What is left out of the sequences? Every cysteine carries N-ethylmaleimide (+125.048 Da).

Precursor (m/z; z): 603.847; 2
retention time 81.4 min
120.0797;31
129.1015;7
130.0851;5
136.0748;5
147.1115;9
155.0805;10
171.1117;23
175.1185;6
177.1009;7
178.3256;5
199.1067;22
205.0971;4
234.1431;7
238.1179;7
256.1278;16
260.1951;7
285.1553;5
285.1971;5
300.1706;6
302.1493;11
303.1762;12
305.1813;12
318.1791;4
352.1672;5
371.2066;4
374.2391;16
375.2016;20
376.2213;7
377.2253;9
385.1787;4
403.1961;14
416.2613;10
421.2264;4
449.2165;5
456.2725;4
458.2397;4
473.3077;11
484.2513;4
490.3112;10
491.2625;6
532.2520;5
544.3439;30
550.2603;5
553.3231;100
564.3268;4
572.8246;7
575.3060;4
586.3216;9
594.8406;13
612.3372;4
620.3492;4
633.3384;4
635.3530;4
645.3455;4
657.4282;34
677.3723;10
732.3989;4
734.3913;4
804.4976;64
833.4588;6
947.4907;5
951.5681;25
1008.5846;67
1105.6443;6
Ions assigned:
y10²⁺	553.3231
y9	1008.5846
y7	804.4976
y6	657.4282
imm F	120.0797
y5	544.3439
y8	951.5681
a2	171.1117
b2	199.1067
a4	375.2016
b3	256.1278
y3	374.2391
b4	403.1961
precursor-H2O²⁺	594.8406
PGF internal	302.1493
y4	473.3077
PG internal	155.0805
y1	147.1115
GF-CO internal	177.1009
b3-H2O	238.1179
y2	260.1951
y1-H2O	129.1015
b8	833.4588
y10	1105.6443
b5	550.2603
PGFF internal	449.2165
y1-NH3	130.0851
b5-H2O	532.2520
b9	947.4907
AVN internal	285.1553
GFF internal	352.1672
GF internal	205.0971
b6-H2O	645.3455
b7	734.3913
PGFFLA internal	633.3384
Hits: {"TPGFFLAVNLK": "99%"}
Explained intensity: 77%
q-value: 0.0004
Precursor neutral mass: 1205.679 Da

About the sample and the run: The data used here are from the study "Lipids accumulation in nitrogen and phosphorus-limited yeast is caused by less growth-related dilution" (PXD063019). Species in the dataset: Yarrowia lipolytica and Rhodotorula toruloides. Experimental condition: strain: IFO0880; material: cells; method: label-free data-dependent acquisition, Orbitrap Fusion Lumos. The sample was digested using trypsin. Spectra were acquired by HCD fragmentation.